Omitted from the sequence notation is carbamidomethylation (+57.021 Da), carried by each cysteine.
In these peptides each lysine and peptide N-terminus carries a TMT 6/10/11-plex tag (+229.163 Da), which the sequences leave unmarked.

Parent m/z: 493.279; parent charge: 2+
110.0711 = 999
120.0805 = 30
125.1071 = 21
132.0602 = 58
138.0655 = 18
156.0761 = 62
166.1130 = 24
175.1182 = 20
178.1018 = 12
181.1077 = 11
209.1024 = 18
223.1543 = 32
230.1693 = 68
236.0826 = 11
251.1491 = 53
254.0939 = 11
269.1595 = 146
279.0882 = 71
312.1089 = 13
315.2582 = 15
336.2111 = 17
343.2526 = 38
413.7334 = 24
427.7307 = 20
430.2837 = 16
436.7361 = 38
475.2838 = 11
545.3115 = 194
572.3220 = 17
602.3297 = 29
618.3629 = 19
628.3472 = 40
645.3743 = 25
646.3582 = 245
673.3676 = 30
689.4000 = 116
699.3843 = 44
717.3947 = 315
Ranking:
1. LSDTAHL (0.99)
Modified residues: only the fixed ones
Theoretical neutral mass: 984.5443 Da
Explained intensity: 80%
Bonds covered: 6 of 6
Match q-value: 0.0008
Protein match: Calponin-homology (CH) domain-containing protein (NEMVEDRAFT_v1g240553, A7RTE6)
Taxon: Nematostella vectensis
Observed mass: 984.543 Da
Residues the ladder does not order: none
Ion assignments: {"immonium H": 110.07, "b5+": 717.39, "b4+": 646.36, "b3+": 545.31, "y2+": 269.16, "a5+": 689.40, "cleaved tag": 230.17, "y2-H2O+": 251.15, "b5-H2O+": 699.38, "b4-H2O+": 628.35, "b1+": 343.25, "b6++": 427.73, "a4+": 618.36, "int(AH)": 209.10, "b2+": 430.28, "a1+": 315.26, "int(AH-CO)": 181.11}

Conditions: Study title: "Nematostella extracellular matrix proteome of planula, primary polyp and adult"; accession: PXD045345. The sample is from Nematostella vectensis. Recorded for this sample: material: decellularized mesoglea (extracellular matrix). The proteins underwent trypsin digestion. The instrument used was Q Exactive.